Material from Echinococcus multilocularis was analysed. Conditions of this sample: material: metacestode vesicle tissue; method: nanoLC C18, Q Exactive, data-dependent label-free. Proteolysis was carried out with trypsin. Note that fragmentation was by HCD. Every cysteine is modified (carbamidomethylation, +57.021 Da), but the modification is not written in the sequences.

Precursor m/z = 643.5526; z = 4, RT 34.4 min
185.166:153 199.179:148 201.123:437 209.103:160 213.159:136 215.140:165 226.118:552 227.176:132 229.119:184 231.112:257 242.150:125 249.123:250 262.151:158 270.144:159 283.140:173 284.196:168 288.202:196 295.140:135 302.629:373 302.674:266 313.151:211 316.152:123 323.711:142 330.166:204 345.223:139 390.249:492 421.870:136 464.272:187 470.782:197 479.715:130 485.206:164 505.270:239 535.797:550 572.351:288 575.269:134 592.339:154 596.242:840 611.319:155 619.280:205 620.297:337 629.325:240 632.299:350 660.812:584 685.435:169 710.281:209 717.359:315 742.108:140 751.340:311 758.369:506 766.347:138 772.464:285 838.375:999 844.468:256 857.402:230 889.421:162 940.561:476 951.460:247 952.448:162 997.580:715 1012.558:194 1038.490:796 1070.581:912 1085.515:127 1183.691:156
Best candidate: EFEKLEMCALGPQSLSMDDSRK (90%)
Modified residues: only the fixed ones; Monoisotopic mass: 2570.1815 Da; Matched intensity: 37%; Backbone bonds with an ion: 10 of 21; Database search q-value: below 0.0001; Organism: Echinococcus multilocularis; Measured neutral mass: 2570.181 Da
Fragment assignments: 390.25 y(3); 505.27 y(4); 620.30 y(5); 751.34 y(6); 838.38 y(7); 951.46 y(8); 1038.49 y(9); 632.30 y(11)++; 421.87 y(11)+++; 660.81 y(12)++; 717.36 y(13)++; 575.27 y(10)-NH3++; 629.33 b(5)-H2O; 758.37 b(6)-H2O; 889.42 b(7)-H2O; 249.12 a(2); 242.15 ALG internal; 283.14 GPQ internal; 295.14 PQS-H2O internal; 313.15 PQS internal